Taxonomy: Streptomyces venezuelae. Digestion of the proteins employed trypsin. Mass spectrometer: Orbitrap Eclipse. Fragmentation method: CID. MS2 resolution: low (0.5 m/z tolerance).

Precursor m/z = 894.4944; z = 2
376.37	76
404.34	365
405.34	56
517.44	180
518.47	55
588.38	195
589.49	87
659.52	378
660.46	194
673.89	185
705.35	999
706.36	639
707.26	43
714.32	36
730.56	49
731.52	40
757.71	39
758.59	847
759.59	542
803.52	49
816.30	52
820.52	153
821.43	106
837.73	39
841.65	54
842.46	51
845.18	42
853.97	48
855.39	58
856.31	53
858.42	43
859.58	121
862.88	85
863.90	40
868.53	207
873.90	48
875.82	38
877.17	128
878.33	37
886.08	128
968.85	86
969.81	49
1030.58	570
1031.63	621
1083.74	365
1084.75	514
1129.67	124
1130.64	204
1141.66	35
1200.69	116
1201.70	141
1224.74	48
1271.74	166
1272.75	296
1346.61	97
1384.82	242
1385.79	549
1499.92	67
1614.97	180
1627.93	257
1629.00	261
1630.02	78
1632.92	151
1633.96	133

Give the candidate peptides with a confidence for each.
1. [TMTpro]-VIAAVPLDGTAADDR - good
2. [TMTpro]-VLAAVPLDGSAAEDR - speculative
More than one peptide fits the precursor and some of the fragments.

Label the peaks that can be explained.
705.35 → y7
758.59 → b5
1030.58 → y10
759.59 → b5 13C
659.52 → b4
1083.74 → b8
404.34 → b1
1384.82 → y14
588.38 → b3
660.46 → b4 13C
517.44 → b2
1271.74 → y13
820.52 → y8
1129.67 → y11
1200.69 → y12
589.49 → b3 13C
968.85 → b7
376.37 → a1
518.47 → b2 13C
803.52 → y8-NH3
969.81 → b7 13C
730.56 → a5
1224.74 → b10-NH3
837.73 → b6-H2O

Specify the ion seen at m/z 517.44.
m/z: 517.44 | Ion: b2 | Description: the first 2 residues (VI), charge 1+

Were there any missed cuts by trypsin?
None present.